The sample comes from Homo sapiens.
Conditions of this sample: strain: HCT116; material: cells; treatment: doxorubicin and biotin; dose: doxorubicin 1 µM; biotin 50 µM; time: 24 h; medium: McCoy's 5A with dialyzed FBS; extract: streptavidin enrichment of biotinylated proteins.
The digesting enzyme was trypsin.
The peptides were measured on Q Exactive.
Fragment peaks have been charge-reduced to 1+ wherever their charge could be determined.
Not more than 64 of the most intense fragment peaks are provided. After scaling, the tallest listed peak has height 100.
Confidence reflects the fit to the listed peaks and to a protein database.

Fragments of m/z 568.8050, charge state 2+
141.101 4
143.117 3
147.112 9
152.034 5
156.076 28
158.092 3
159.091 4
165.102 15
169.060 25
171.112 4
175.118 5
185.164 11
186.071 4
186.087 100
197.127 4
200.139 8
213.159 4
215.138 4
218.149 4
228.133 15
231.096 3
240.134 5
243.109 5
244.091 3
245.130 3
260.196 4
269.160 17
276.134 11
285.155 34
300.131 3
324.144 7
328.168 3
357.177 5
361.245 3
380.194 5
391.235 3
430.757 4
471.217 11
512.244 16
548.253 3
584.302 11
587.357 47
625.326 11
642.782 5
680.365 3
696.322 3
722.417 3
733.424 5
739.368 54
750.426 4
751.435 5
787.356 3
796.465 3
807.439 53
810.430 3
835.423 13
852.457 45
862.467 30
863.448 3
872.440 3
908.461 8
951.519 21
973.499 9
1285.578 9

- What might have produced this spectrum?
    GQVINLDQLH [high, 99%]

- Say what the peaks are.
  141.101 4 ?
143.117 3 ?
147.112 9 ?
152.034 5 ?
156.076 28 y1
158.092 3 a2
159.091 4 ?
165.102 15 ?
169.060 25 b2-NH3
171.112 4 ?
175.118 5 ?
185.164 11 int(VI-CO)
186.071 4 ?
186.087 100 b2
197.127 4 ?
200.139 8 int(QV-CO)
213.159 4 int(VI)
215.138 4 ?
218.149 4 ?
228.133 15 int(QV)
231.096 3 ?
240.134 5 ?
243.109 5 ?
244.091 3 int(DQ)
245.130 3 ?
260.196 4 ?
269.160 17 y2
276.134 11 ?
285.155 34 b3
300.131 3 ?
324.144 7 ?
328.168 3 ?
357.177 5 int(LDQ)
361.245 3 ?
380.194 5 y3-NH3
391.235 3 ?
430.757 4 ?
471.217 11 int(NLDQ)
512.244 16 y4
548.253 3 ?
584.302 11 ?
587.357 47 ?
625.326 11 y5
642.782 5 ?
680.365 3 ?
696.322 3 ?
722.417 3 ?
733.424 5 ?
739.368 54 y6
750.426 4 ?
751.435 5 ?
787.356 3 ?
796.465 3 ?
807.439 53 ?
810.430 3 ?
835.423 13 y7-NH3
852.457 45 y7
862.467 30 ?
863.448 3 ?
872.440 3 ?
908.461 8 ?
951.519 21 y8
973.499 9 ?
1285.578 9 ?

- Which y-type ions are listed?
  y1, y2, y4, y5, y6, y7 and y8.

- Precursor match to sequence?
  The calculated m/z equals 568.8066; accordingly, the error equals -2.7 ppm.

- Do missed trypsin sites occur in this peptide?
  Missed cleavages: none.

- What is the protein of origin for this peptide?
  Protein FAM91A1 (FAM91A1, Q658Y4), residues 299 to 308.